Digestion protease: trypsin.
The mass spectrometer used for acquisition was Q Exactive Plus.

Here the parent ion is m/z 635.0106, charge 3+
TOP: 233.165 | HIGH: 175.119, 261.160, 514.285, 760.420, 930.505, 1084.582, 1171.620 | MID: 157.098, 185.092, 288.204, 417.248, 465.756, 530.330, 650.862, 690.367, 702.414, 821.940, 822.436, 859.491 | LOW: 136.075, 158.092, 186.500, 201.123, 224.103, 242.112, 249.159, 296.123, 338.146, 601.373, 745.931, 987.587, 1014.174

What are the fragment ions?
175.119: y1 +R; 288.204: y2 +L; 417.248: y3 +E; 530.330: y4 +I; 760.420: y6 +TE; 859.491: y7 +V; 987.587: y8 +K; 650.862: y11++ +PSE; 821.940: y14++ +IDN; 261.160: b2 +FL; 158.092: y1-NH3; 233.165: a2; 157.098: internal PS-CO; 185.092: internal PS; 201.123: internal VT; 822.436: y14++ isotope

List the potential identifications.
FLIDNPSEKVTEIELR
Match confidence: high

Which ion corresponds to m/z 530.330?
The peak at m/z 530.330 belongs to y4, i.e. the last 4 residues (IELR), charge 1+.